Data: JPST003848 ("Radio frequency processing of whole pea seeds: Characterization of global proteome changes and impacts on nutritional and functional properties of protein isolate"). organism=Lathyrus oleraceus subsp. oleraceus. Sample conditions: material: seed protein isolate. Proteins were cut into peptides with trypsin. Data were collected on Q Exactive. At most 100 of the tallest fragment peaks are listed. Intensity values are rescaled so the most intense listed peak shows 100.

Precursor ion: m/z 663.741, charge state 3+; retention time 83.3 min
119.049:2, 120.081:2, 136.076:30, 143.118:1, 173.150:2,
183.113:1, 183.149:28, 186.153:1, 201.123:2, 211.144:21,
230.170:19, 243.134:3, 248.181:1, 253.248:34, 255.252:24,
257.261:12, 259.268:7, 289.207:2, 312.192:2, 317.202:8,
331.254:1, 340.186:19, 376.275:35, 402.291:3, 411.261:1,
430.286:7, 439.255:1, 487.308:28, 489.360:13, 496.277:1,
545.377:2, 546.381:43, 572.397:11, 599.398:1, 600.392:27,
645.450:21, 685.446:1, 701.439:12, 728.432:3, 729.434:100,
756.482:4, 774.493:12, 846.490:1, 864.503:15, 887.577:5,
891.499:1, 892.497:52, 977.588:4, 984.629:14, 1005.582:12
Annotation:
376.275  y1
489.360  y2
546.381  y3
645.450  y4
774.493  y5
887.577  y6
984.629  y7
317.202  b1
430.286  b2
487.308  b3
600.392  b4
729.434  b5
892.497  b6
1005.582  b7
756.482  y5-H2O
289.207  a1
402.291  a2
572.397  a4
701.439  a5
864.503  a6
977.588  a7
183.149  internal IP-CO
211.144  internal IP
243.134  internal IE
340.186  internal PLE
439.255  internal PLEV
496.277  internal PLEVG
136.076  Y immonium
230.170  tag ion
Likeliest peptide: [TMT6plex]-SLGIEYIPLEVGIK[TMT6plex]
Chance of being right: 0.99
Mods: a TMT 6/10/11-plex tag on the N-terminus and a TMT 6/10/11-plex tag on K14; Explained intensity: 84%; Species: Pisum sativum; Observed mass: 1988.201 Da; Residues whose order the peaks leave open: none